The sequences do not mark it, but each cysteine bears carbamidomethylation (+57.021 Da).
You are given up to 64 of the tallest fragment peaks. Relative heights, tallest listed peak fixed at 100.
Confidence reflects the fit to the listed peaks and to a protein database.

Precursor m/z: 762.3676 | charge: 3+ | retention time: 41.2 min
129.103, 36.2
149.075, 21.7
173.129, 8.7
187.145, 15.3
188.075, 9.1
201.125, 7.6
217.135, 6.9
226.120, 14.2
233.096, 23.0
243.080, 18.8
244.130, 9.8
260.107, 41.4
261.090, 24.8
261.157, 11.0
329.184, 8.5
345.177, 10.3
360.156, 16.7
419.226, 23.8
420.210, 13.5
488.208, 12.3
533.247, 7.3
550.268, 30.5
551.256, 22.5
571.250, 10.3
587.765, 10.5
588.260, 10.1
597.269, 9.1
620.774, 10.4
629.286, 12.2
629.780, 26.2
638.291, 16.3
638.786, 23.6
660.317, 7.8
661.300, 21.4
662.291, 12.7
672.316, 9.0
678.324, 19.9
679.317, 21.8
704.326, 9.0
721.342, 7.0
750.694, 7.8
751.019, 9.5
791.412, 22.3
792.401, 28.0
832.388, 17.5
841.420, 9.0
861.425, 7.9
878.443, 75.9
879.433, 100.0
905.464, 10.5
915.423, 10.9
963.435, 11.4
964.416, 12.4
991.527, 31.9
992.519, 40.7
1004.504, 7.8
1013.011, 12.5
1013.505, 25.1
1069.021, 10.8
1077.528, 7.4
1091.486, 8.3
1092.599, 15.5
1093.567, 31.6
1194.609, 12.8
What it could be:
#1 MQTDKPFDQTTISLQ(deam)MGTNK (moderate)
#2 MQTDKPFDQTTISLQMGTN(deam)K (very weak)
From protein: Calponin-3 (CNN3, Q15417)
Position in protein: 193-212
Measured neutral mass: 2284.081 Da
Interpreted peaks (first sequence):
129.103, 36.2 <y1-18>
149.075, 21.7 <n/a>
173.129, 8.7 <IS-28 internal>
187.145, 15.3 <n/a>
188.075, 9.1 <n/a>
201.125, 7.6 <IS internal>
217.135, 6.9 <n/a>
226.120, 14.2 <n/a>
233.096, 23.0 <n/a>
243.080, 18.8 <b2-17>
244.130, 9.8 <y2-17>
260.107, 41.4 <b2>
261.090, 24.8 <n/a>
261.157, 11.0 <y2>
329.184, 8.5 <n/a>
345.177, 10.3 <y3-17>
360.156, 16.7 <PFD internal>
419.226, 23.8 <y4>
420.210, 13.5 <n/a>
488.208, 12.3 <n/a>
533.247, 7.3 <y5-17>
550.268, 30.5 <y5>
551.256, 22.5 <n/a>
571.250, 10.3 <n/a>
587.765, 10.5 <b10-18^2+>
588.260, 10.1 <b10-17^2+>
597.269, 9.1 <n/a>
620.774, 10.4 <n/a>
629.286, 12.2 <n/a>
629.780, 26.2 <n/a>
638.291, 16.3 <b11-18^2+>
638.786, 23.6 <b11-17^2+>
660.317, 7.8 <n/a>
661.300, 21.4 <y6-18>
662.291, 12.7 <y6-17>
672.316, 9.0 <n/a>
678.324, 19.9 <n/a>
679.317, 21.8 <y6>
704.326, 9.0 <n/a>
721.342, 7.0 <n/a>
750.694, 7.8 <n/a>
751.019, 9.5 <n/a>
791.412, 22.3 <n/a>
792.401, 28.0 <y7>
832.388, 17.5 <n/a>
841.420, 9.0 <y15^2+>
861.425, 7.9 <y8-18>
878.443, 75.9 <n/a>
879.433, 100.0 <y8>
905.464, 10.5 <y16^2+>
915.423, 10.9 <n/a>
963.435, 11.4 <b8>
964.416, 12.4 <n/a>
991.527, 31.9 <n/a>
992.519, 40.7 <y9>
1004.504, 7.8 <y18-18^2+>
1013.011, 12.5 <n/a>
1013.505, 25.1 <y18^2+>
1069.021, 10.8 <y19-17^2+>
1077.528, 7.4 <y19^2+>
1091.486, 8.3 <b9>
1092.599, 15.5 <n/a>
1093.567, 31.6 <y10>
1194.609, 12.8 <y11>

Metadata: In terms of species, the sample is from Homo sapiens. The proteins were cleaved with trypsin. Fragmented by HCD.